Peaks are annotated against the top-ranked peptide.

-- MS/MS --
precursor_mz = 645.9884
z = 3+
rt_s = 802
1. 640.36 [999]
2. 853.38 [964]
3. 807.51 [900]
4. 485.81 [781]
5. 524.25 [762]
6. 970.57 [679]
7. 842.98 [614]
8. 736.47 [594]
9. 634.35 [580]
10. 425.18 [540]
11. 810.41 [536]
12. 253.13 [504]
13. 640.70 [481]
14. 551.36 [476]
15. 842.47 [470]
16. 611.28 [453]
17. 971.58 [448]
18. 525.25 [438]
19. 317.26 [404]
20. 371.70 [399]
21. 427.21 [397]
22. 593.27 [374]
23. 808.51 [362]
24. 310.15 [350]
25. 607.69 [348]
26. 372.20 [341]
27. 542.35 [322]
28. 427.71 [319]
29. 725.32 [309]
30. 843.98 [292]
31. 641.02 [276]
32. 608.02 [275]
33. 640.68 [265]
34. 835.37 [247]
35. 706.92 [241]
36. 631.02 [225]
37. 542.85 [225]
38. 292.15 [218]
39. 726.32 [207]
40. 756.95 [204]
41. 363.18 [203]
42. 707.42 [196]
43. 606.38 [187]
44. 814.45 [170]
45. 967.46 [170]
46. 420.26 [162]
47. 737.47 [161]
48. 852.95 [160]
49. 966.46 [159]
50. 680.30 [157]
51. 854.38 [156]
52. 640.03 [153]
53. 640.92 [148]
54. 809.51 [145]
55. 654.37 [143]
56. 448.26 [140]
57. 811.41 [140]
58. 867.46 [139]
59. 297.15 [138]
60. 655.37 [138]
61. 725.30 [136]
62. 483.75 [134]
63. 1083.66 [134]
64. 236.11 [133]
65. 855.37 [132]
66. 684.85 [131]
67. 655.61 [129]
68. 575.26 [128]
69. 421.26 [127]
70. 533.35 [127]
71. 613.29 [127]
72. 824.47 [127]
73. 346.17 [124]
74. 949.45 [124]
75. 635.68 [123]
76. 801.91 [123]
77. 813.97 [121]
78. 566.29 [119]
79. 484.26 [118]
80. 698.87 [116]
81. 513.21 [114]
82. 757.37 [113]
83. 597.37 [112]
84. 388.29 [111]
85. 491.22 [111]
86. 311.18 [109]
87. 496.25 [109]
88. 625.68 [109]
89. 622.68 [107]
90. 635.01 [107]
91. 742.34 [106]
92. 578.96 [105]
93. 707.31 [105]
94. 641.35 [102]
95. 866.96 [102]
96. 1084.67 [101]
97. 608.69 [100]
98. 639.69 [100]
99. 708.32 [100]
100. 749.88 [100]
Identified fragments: 317.26: y3 +IGK; 388.29: y4 +A; 551.36: y5 +Y; 736.47: y6 +K[+57.0215]; 807.51: y7 +A; 970.57: y8 +Y; 485.81: y8²⁺; 1083.66: y9 +L; 542.35: y9²⁺; 606.38: y10²⁺ +Q; 706.92: y12²⁺ +SN; 813.97: y14²⁺ +DV; 842.47: y15²⁺ +G; 607.69: y16³⁺ +H; 253.13: b2 +DH; 310.15: b3 +G; 425.18: b4 +D; 524.25: b5 +V; 611.28: b6 +S; 725.32: b7 +N; 363.18: b7²⁺; 853.38: b8 +Q; 427.21: b8²⁺; 966.46: b9 +L; 483.75: b9²⁺; 810.41: b14²⁺; 866.96: b15²⁺ +I; 292.15: b3-H2O; 593.27: b6-H2O; 835.37: b8-H2O; 496.25: a5; 640.36: prec-H2O³⁺; 737.47: y6 isotope; 808.51: y7 isotope; 854.38: b8 isotope; 971.58: y8 isotope; 1084.67: y9 isotope
Suggested sequence: DHGDVSNQLYAK[+57.0215]YAIGK, 75%

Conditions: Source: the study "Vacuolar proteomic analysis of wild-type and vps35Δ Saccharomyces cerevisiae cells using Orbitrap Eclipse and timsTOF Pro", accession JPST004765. Taxonomy: Saccharomyces cerevisiae. Vacuoles isolated from stationary-phase yeast cells; label-free LC-MS/MS acquired on Orbitrap Eclipse and timsTOF Pro for cross-validation. Recorded for this sample: strain: BY4741; material: isolated vacuoles; genotype: vps35 deletion; time: stationary phase. The protease here was trypsin. Low-resolution MS/MS; allow 0.5 m/z on fragment masses.